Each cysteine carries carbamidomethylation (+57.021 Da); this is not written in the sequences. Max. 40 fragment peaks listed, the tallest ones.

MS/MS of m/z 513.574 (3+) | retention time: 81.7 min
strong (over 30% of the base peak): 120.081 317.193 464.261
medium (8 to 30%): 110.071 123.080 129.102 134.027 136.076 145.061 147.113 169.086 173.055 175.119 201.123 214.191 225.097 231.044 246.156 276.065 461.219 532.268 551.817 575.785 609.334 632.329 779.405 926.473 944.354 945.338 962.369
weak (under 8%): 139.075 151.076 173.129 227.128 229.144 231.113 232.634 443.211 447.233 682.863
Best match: CN[Deamidated]ISHFSDIFAAR (prob. 0.99)
Molecular formula: C67H99N19O21S | Calculated mass: 1537.6984 Da | Source protein: Arginine-glutamic acid dipeptide repeats protein (RERE, Q9P2R6) | Protein positions: 245-257 | Order not shown by the fragments: C1-N2, S7-D8
Identified fragments: 110.071 -> imm. H; 120.081 -> imm. F; 173.129 -> internal IS-CO; 175.119 -> y1; 201.123 -> internal IS; 225.097 -> internal SH; 232.634 -> y4++; 246.156 -> y2; 276.065 -> b2; 317.193 -> y3; 447.233 -> y4-NH3; 464.261 -> y4; 532.268 -> y9++; 575.785 -> y10++; 632.329 -> y11++; 779.405 -> y7; 926.473 -> y8; 944.354 -> b8-H2O; 945.338 -> b8-NH3; 962.369 -> b8

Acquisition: Source organism: Homo sapiens. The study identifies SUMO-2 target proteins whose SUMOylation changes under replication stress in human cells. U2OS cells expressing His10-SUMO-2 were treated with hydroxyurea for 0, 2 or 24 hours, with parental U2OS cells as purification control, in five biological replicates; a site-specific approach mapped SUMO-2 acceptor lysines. For digestion, trypsin was used. Peptide fragmentation: HCD.